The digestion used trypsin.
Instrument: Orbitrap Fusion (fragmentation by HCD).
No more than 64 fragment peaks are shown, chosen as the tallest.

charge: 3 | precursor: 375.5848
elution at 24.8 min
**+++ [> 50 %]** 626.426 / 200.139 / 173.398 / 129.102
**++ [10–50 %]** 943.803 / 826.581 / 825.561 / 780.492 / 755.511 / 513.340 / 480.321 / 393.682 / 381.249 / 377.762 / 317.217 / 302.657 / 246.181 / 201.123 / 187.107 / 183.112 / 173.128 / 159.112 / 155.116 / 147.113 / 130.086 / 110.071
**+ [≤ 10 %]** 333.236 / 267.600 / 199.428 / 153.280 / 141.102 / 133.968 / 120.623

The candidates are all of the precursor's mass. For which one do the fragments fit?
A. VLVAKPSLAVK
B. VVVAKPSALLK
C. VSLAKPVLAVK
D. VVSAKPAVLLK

C = VSLAKPVLAVK.

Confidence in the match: confident, 99%
Fragment assignments: 129.102 is y_1-H2O | 130.086 is y_1-NH3 | 147.113 is y_1 | 159.112 is y_3++ | 187.107 is b_2 | 246.181 is y_2 | 317.217 is y_3 | 377.762 is y_7++ | 381.249 is int(PVLA) | 480.321 is int(PVLAV) | 513.340 is y_10++ | 626.426 is y_6 | 825.561 is y_8